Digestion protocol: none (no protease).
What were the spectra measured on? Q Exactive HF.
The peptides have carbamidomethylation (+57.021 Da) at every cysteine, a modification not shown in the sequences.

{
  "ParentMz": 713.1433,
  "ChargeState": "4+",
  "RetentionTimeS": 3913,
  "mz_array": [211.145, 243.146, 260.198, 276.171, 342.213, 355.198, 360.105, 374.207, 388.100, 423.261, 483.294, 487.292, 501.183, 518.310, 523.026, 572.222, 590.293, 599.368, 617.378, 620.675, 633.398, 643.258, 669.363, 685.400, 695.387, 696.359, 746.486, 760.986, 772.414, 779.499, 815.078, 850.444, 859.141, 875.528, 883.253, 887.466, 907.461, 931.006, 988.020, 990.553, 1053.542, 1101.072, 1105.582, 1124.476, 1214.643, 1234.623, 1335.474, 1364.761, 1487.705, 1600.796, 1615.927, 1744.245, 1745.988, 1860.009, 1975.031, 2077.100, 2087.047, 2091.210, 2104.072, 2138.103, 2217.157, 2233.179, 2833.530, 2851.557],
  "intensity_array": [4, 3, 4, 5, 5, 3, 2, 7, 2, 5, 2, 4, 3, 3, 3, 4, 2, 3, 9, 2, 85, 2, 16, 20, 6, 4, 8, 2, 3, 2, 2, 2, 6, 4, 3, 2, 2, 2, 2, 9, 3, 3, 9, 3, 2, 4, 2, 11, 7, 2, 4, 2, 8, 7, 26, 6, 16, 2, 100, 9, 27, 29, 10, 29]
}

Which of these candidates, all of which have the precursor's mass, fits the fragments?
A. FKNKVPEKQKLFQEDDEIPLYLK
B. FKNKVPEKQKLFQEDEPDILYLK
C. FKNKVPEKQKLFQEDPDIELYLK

A - FKNKVPEKQKLFQEDDEIPLYLK.

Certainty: 99%
Marked peaks:
mz,ion
211.145,IP internal
243.146,KN internal
260.198,y2
276.171,b2
342.213,NKV internal
355.198,PEK internal
360.105,EDD internal
374.207,PLY internal
423.261,y3
487.292,IPLY internal
518.310,b4
599.368,b5-H2O
617.378,b5
620.675,b15³⁺
633.398,y5
746.486,y6
875.528,y7
988.020,b16²⁺
990.553,y8
1105.582,y9
1234.623,y10
1615.927,b13
1860.009,b15
1975.031,b16
2087.047,b17-NH3
2104.072,b17
2217.157,b18
2233.179,y18